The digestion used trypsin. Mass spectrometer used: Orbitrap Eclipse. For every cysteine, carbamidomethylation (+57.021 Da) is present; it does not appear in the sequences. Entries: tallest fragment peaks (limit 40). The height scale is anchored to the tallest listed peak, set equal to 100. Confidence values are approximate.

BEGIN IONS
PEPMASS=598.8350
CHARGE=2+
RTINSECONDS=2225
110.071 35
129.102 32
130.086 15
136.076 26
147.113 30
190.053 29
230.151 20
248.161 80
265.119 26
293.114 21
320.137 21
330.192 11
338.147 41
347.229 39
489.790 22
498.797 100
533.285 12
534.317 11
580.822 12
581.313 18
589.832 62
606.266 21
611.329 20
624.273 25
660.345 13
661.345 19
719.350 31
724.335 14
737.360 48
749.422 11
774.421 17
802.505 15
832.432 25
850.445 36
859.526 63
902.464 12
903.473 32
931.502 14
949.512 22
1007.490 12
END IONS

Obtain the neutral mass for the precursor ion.
From (m/z − 1.00728) × 2 we get 1195.655 Da.

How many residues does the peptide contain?
Residue count: 11.

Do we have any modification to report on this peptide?
No, none to report.

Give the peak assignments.
110.071 = imm. H, 129.102 = y(1)-H2O, 130.086 = y(1)-NH3, 147.113 = y(1), 230.151 = y(2)-H2O, 248.161 = y(2), 320.137 = b(3)-H2O, 338.147 = b(3), 347.229 = y(3), 489.790 = y(9)-H2O^2, 498.797 = y(9)^2, 534.317 = y(10)^2, 589.832 = parent-H2O^2, 606.266 = b(6)-H2O, 624.273 = b(6), 719.350 = b(7)-H2O, 737.360 = b(7), 802.505 = y(7), 832.432 = b(8)-H2O, 850.445 = b(8), 859.526 = y(8), 931.502 = b(9)-H2O, 949.512 = b(9)

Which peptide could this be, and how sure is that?
EAHGTQIIVTK [very strong, 99%]

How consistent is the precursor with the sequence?
Since the calculated m/z is 598.8353, the error works out to -0.5 ppm.